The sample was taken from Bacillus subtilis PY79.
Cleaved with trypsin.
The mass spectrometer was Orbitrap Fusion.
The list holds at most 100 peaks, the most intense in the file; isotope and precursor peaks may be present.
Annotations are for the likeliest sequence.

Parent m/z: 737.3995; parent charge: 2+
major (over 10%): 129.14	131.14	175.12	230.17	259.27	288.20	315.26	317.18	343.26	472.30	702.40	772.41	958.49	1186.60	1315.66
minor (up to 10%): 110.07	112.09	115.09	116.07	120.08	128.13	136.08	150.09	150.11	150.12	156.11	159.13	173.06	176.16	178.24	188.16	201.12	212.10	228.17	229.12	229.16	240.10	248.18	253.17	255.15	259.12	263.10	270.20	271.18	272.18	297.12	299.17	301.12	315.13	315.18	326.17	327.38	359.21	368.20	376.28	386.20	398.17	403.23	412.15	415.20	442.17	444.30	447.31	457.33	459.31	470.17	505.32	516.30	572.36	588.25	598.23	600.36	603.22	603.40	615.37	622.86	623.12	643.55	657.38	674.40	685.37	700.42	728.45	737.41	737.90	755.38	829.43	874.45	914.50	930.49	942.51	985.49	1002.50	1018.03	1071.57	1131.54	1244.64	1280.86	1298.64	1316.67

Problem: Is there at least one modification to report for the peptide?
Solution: Yes, it bears a TMT 6/10/11-plex tag on the N-terminus.

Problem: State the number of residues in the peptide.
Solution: A total of 10 residues.

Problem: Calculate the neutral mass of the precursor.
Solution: Multiplying (m/z − 1.00728) by 2 gives a neutral mass of 1472.784 Da.

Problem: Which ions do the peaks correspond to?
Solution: y1 175.12; y2 288.20; y3 403.23; y5 702.40; y7 874.45; y8 1002.50; y9 1131.54; b1 343.26; b2 472.30; b3 600.36; b4 657.38; b5 772.41; b6 958.49; b7 1071.57; b8 1186.60; y2-H2O 270.20; y2-NH3 271.18; y3-NH3 386.20; y5-NH3 685.37; b5-NH3 755.38; a1 315.26; a2 444.30; a3 572.36; a6 930.49; parent 2+ 737.41; int GD 173.06; int ID-CO 201.12; int ID 229.12; int EQG-H2O 297.12; int QGD 301.12; int EQG 315.13; int DWI 415.20; imm(R-NH3) 112.09; whole tag 230.17; reporter 128.13; reporter 129.14; reporter 131.14; parent 2+ 13C 737.90

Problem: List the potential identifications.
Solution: [TMT6plex]-IEQGDWIDLR (prob. 0.99)

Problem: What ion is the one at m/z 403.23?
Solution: Peak at m/z 403.23, assigned y3: the last 3 residues (DLR), charge 1+.